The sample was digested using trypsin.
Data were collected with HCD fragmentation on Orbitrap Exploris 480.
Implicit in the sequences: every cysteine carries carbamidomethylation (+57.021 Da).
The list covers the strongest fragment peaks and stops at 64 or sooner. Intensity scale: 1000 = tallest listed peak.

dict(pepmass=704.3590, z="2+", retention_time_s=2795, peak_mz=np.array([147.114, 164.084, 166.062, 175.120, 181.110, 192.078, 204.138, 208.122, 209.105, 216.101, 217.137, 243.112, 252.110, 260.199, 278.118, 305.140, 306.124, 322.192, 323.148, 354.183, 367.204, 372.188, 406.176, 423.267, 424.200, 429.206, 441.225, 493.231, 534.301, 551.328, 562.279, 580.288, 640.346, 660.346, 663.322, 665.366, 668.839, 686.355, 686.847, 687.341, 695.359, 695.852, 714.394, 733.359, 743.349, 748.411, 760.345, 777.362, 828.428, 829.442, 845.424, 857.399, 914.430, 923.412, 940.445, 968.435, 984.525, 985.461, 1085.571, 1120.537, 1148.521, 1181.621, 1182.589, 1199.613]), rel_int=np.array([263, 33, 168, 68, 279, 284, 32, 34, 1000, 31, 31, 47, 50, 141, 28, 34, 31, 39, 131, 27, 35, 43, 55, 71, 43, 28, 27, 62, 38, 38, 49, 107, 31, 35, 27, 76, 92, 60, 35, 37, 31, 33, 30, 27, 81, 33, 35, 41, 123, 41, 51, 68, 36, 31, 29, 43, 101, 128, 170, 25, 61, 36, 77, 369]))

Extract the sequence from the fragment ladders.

Converting the precursor at m/z 704.3590 (2+) to neutral mass gives 1406.703 Da.

Start at 19.018 (water plus a proton) and follow the y series from the C-terminus:
y1 147.114: +128.096 = K
y2 260.199: +113.085 = L/I
y3 423.267: +163.068 = Y
y4 551.328: +128.061 = Q
y5 665.366: +114.038 = N
y6 828.428: +163.062 = Y
y ion 984.525: +156.097 = a mass that would fit R, or G + V
y ion 1085.571: +101.046 = T
y ion 1199.613: +114.042 = N
The gap from the last y ion to the whole peptide (MH+) is 208.10, which corresponds to a mass that would fit A + H

We read the b series from the N-terminus, starting from a proton (1.007):
b2 209.105: +208.098 = a mass that would fit A + H
b3 323.148: +114.043 = N
b4 424.200: +101.052 = T
b ion 580.288: +156.088 = a mass that would fit R, or G + V
b ion 743.349: +163.061 = Y
b ion 857.399: +114.050 = N
b ion 985.461: +128.062 = Q
b ion 1148.521: +163.060 = Y
From the last b ion to the whole peptide (MH+, less water): 241.18 = a mass that would fit K + L/I

That gives [208.098]NT[156.088]YNQYLK; these steps do not settle the rest. L is written for L/I.

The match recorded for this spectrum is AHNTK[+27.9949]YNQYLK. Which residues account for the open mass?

208.098 Da is AH, whose residues add up to 208.096.
156.088 Da is K[+27.9949], whose residues add up to 156.090.
Peptide mass: 1406.694 Da (calculated).

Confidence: 90%
Identified fragments: 209.105 b2; 1199.613 y9; 181.110 a2; 147.114 y1; 1085.571 y8; 260.199 y2; 323.148 b3; 985.461 b8; 828.428 y6; 580.288 b5; 984.525 y7; 668.839 y10++; 743.349 b6; 1182.589 y9-NH3; 665.366 y5; 423.267 y3; 857.399 b7; 493.231 b8++; 1148.521 b9; 406.176 internal-YNQ; 252.110 internal-HN; 562.279 b5-H2O; 243.112 internal-NQ; 424.200 b4; 372.188 internal-NTK[+27.9949]; 968.435 b8-NH3; 551.328 y4; 534.301 y4-NH3; 305.140 b3-H2O; 695.852 parent-NH3++; 216.101 internal-NT; 306.124 b3-NH3; 695.359 parent-H2O++; 278.118 internal-YN; 429.206 b7++; 354.183 internal-NTK[+27.9949]-H2O